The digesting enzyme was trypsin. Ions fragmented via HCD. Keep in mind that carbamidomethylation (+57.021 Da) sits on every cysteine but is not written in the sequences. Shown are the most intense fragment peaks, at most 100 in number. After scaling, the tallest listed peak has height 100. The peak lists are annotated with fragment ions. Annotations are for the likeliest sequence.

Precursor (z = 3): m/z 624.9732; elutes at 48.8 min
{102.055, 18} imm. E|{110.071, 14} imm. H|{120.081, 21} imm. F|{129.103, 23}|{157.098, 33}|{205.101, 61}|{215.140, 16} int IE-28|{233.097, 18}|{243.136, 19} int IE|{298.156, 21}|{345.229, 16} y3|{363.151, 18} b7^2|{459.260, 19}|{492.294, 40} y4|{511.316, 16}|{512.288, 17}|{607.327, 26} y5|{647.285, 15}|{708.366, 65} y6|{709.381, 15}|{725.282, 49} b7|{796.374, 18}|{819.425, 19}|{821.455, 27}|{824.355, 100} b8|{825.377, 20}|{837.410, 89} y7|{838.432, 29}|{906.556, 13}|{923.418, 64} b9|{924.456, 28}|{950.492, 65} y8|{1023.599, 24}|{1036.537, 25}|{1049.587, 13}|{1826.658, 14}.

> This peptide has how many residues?
Residues: 17.

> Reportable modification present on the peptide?
Modified: yes (acetylation on the N-terminus).

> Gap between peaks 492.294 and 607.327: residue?
The difference is 115.033, which corresponds to aspartate (D), residue mass 115.027.

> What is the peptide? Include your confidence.
[Acetyl]-ASQHGSDVVIETDFGLR (99%)

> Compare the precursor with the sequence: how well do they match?
Using the theoretical m/z of 624.9744, one obtains an error of -1.9 ppm.

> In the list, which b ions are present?
b7, b8 and b9.